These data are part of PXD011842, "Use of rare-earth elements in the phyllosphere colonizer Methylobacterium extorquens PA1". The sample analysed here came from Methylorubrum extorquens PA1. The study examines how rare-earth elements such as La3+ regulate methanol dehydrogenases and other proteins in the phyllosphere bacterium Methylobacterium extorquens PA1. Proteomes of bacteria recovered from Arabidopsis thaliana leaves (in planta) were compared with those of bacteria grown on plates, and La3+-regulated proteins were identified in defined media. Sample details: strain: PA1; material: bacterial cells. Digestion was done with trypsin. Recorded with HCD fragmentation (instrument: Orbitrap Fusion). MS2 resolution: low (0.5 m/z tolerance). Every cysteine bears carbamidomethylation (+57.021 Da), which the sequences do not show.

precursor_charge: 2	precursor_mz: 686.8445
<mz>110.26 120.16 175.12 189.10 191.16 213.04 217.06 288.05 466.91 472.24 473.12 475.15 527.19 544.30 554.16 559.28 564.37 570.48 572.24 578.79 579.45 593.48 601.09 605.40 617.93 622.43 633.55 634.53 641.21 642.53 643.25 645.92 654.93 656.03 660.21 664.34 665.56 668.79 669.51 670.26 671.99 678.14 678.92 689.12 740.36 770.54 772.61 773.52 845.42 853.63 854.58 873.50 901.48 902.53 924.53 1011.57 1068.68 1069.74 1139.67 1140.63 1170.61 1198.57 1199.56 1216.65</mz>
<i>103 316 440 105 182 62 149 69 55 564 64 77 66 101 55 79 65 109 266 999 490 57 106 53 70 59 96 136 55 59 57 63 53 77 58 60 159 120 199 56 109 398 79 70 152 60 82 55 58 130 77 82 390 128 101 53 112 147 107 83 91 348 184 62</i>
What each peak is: y(1) (175.12) | y(4) (472.24) | y(11)²⁺ (578.79) | y(12)²⁺ (643.25) | b(2) (217.06) | b(3) (288.05) | b(9) (901.48) | b(12) (1198.57) | y(6)-NH3 (740.36) | y(8)-NH3 (924.53) | y(9)-NH3 (1011.57) | y(11)-NH3 (1139.67) | y(12)-H2O²⁺ (634.53) | a(2) (189.10) | a(6) (475.15) | a(12) (1170.61) | precursor-H2O²⁺ (678.14) | y(4) isotope (473.12) | b(9) isotope (902.53) | y(11)-NH3 isotope (1140.63) | b(12) isotope (1199.56)
Top hit: SEAGSALREPAER (confidence 0.99)
Mods: none; Chemical formula: C55H93N19O22; Monoisotopic mass: 1371.6743 Da; Error: +0.1 ppm; Cleavages seen: 5 of 12; Protein match: Quinolinate synthase (nadA, A0A2N9AQX7); Residues: 2-14; Taxon: Methylorubrum extorquens; Order not shown by the fragments: G4-E9, P10-E12